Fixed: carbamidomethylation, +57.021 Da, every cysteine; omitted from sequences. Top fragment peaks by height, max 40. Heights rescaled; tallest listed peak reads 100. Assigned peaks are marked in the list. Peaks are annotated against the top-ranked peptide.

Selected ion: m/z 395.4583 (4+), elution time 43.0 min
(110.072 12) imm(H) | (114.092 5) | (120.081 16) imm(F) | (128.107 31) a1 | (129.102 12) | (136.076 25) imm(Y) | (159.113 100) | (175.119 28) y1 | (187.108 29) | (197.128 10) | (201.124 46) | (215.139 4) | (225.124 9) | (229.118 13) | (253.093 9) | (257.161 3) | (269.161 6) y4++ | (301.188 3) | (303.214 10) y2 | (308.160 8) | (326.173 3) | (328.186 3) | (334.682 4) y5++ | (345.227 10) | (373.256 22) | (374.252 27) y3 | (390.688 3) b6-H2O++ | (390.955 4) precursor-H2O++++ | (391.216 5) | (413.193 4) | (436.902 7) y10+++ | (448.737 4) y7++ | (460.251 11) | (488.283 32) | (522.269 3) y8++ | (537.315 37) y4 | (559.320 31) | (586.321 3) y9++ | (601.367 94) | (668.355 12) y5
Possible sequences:
  (+42.01)-LDHKFDLMYAKR (confidence 70%)
  something unlisted (confidence 30%)

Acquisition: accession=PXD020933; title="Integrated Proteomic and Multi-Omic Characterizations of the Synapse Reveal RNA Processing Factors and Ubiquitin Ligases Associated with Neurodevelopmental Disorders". Organisms in this study: Homo sapiens and Mus musculus. Recorded for this sample: strain: hiPSC-derived induced neurons; material: induced neurons; time: 3 weeks; extract: postsynaptic density fraction. Proteins were subjected to digestion with trypsin. Instrument and fragmentation method: Q Exactive, HCD.